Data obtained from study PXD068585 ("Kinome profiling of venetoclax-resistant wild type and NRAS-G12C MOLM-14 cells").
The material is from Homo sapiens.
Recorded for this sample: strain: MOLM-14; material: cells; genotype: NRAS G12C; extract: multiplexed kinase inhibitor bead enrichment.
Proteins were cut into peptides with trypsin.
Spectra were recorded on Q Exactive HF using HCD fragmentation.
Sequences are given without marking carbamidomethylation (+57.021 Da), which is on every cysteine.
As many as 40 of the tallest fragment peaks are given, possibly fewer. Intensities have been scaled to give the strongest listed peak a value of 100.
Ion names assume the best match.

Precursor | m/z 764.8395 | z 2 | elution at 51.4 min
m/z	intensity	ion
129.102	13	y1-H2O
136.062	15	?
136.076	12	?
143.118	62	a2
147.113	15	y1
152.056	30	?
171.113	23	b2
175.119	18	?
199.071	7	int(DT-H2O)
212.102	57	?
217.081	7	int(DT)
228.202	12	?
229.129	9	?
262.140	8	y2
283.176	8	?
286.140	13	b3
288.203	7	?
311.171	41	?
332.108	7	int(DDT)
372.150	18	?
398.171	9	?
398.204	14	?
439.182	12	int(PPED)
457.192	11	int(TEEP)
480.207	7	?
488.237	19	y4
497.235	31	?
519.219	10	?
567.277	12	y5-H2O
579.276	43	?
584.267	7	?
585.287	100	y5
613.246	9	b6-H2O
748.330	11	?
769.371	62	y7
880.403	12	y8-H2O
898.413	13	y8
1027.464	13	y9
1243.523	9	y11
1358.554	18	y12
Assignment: GLDDTEEPSPPEDK
Conf.: near certain, 99%
Mods: none | Theoretical neutral mass: 1527.6577 Da | Bonds covered: 9 of 13 | Organism: Homo sapiens | Residues the ladder does not order: G1-L2, D4-T5, P8-S9, P11-E12